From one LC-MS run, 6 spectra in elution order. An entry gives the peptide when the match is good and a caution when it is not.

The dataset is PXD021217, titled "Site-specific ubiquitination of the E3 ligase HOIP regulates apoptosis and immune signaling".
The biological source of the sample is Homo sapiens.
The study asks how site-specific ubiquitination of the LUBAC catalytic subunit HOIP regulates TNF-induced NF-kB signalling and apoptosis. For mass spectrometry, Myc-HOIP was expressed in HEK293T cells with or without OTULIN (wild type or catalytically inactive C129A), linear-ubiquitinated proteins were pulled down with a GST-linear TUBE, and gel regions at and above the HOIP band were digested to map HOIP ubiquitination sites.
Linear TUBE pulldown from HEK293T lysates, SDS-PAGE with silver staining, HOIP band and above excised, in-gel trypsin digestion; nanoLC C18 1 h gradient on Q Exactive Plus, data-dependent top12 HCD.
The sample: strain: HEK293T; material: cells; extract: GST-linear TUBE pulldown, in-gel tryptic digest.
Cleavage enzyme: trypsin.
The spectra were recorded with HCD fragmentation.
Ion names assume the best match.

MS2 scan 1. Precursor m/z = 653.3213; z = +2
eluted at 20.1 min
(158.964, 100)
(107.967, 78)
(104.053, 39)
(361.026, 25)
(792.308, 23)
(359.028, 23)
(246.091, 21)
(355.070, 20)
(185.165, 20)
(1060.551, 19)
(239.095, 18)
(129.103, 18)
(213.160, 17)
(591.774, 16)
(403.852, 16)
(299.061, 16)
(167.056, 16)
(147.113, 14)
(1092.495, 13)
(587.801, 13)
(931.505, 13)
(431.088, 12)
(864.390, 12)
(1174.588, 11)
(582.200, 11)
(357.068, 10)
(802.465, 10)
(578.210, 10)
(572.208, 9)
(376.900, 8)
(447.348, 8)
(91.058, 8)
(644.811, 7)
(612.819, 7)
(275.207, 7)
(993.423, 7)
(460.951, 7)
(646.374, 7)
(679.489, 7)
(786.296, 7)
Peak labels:
104.053 → immonium M
129.103 → y1-H2O
147.113 → y1
246.091 → b2
275.207 → y2
587.801 → y9++
644.811 → prec-NH3++
646.374 → y5
802.465 → y6
931.505 → y7
1060.551 → y8
1174.588 → y9
Sequence: MNEEK(fo)EELKK (90%)
PTMs: formylation on K5
Elemental formula: C54H92N14O21S
Explained intensity: 25%
Taxon: Homo sapiens
Precursor neutral mass: 1304.628 Da
Order taken from the database: E6-L8

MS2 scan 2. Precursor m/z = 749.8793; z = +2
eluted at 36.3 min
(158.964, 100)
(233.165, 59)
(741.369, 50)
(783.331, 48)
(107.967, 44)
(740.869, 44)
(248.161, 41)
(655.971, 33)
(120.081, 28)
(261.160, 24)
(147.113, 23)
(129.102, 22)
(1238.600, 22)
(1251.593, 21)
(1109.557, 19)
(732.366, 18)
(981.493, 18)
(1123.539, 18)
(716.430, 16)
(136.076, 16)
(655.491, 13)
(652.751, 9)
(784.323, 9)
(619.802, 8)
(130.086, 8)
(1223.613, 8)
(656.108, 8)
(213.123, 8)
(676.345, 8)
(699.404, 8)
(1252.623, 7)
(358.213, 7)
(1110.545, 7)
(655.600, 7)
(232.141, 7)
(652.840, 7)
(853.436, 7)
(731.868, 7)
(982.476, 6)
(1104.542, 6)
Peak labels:
120.081 → immonium F
129.102 → y1-H2O
130.086 → y1-NH3
147.113 → y1
233.165 → a2
248.161 → y2
261.160 → b2
619.802 → y10++
676.345 → y11++
740.869 → prec-H2O++
741.369 → prec-NH3++
853.436 → y7
981.493 → y8
1109.557 → y9
1238.600 → y10
1251.593 → b10
Sequence: FLEQQNQVLETK, carrying a sodium ion in place of a proton (+21.982 Da) at an undetermined site (90%)
Precursor neutral mass: 1497.744 Da

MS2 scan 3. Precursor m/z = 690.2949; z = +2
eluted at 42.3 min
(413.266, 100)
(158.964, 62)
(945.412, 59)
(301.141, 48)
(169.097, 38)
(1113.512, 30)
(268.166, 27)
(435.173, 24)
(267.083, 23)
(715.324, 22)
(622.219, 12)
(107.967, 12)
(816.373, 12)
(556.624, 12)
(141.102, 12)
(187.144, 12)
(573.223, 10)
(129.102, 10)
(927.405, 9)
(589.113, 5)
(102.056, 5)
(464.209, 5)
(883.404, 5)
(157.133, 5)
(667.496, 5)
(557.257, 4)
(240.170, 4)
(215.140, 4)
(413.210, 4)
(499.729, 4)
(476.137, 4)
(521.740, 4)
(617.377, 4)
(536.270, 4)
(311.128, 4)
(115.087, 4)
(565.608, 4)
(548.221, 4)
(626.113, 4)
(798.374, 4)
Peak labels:
102.056 → immonium E
267.083 → y2
268.166 → int PAV
435.173 → y4
464.209 → b9-H2O++
521.740 → b10++
557.257 → b11++
715.324 → b7
816.373 → b8
927.405 → b9-H2O
945.412 → b9
1113.512 → b11
Sequence: AGDKDDITEPAVC[+45.9877] (85%) or another sequence or form (15%)
Taxon: Homo sapiens
Precursor neutral mass: 1378.575 Da

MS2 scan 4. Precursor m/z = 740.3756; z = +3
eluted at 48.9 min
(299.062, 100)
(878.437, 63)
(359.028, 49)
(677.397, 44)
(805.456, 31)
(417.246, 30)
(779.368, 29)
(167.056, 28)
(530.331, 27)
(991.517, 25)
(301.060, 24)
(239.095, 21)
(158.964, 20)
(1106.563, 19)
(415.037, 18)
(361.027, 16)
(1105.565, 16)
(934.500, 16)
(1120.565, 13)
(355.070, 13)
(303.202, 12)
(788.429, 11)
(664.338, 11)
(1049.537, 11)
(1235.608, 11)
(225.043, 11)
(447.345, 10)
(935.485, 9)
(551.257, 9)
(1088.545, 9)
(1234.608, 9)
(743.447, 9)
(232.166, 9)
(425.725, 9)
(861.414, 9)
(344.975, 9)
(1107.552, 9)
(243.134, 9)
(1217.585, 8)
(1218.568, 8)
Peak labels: no assignments
Sequence: no peptide assigned
Precursor neutral mass: 2218.105 Da

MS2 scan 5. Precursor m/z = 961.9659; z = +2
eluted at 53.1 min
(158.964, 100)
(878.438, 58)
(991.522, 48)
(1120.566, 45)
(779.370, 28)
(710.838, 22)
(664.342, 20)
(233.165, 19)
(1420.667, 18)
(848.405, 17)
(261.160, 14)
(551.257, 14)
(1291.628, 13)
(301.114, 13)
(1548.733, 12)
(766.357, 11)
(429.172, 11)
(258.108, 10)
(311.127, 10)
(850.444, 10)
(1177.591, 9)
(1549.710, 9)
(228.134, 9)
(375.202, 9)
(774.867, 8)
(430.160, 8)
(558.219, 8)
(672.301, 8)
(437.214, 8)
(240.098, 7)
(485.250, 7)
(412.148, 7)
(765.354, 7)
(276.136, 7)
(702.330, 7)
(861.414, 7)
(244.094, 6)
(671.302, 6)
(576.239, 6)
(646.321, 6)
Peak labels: no assignments
Sequence: none found
Precursor neutral mass: 1921.917 Da

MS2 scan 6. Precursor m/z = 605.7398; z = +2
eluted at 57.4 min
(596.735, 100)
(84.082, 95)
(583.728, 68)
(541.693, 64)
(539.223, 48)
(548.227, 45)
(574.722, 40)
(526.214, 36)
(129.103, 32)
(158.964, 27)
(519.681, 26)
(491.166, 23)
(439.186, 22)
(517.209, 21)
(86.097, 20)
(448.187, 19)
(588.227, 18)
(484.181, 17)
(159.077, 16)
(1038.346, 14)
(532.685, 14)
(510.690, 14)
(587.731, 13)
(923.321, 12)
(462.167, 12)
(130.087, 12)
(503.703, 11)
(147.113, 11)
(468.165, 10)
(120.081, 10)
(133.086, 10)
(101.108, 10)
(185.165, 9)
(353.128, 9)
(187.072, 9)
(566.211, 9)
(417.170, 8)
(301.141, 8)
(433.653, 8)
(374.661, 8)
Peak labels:
84.082 → immonium K-NH3
101.108 → immonium K
120.081 → immonium F
129.103 → y1-H2O
130.087 → y1-NH3
147.113 → y1
159.077 → a2
187.072 → b2
439.186 → y6-H2O++
448.187 → y6++
503.703 → y7-H2O++
539.223 → y8-H2O++
548.227 → y8++
596.735 → prec-H2O++
Sequence: DAEEWFFTK with a calcium ion in place of two protons (+37.947 Da); the site is not settled (90%)
Taxon: Homo sapiens
Precursor neutral mass: 1209.465 Da